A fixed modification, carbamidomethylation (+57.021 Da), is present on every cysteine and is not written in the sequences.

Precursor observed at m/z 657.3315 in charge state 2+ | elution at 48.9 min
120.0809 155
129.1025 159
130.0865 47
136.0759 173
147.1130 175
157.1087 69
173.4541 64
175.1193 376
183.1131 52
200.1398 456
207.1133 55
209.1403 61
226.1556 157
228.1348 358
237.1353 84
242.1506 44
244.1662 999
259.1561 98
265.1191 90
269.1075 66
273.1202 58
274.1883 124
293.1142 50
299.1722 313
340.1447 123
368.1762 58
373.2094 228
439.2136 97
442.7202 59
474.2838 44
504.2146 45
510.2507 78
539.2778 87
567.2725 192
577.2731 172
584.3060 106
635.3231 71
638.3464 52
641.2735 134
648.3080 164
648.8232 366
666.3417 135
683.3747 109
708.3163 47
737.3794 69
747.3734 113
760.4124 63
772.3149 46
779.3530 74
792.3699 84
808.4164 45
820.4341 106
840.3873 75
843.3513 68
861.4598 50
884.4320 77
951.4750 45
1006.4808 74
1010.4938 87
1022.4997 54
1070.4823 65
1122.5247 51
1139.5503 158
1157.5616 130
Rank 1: RFAVTGQTYDR
Conf.: 99%
Other possibilities: none found
Explained intensity: 23% | Cleavages seen: 6 of 10 | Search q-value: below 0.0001 | Species: Fusobacterium nucleatum | Precursor neutral mass: 1312.648 Da | Residues the ladder does not order: A3-V4, T5-Q7, Y9-D10
Annotated peaks:
y1 175.1193
y7 840.3873
y9 1010.4938
y10 1157.5616
b4 474.2838
b7 760.4124
b8 861.4598
b10 1139.5503
y1-H2O 157.1087
y2-NH3 273.1202
b10-NH3 1122.5247
p-NH3²⁺ 648.8232
imm F 120.0809
imm Y 136.0759
Probable co-eluting peptide: NIAMHVAAM[+15.9949]DPK (2+, m/z 657.32): y1 147.1130, b2 228.1348, y2 244.1662, b3 299.1722, b5 567.2725, y6 648.3080, b6 666.3417, b7 737.3794, y7 747.3734, b8 808.4164, y8 884.4320, b10 1070.4823

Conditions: Organism: Fusobacterium nucleatum subsp. nucleatum ATCC 23726. Digest: trypsin. Fragmentation: HCD; instrument: Orbitrap Fusion.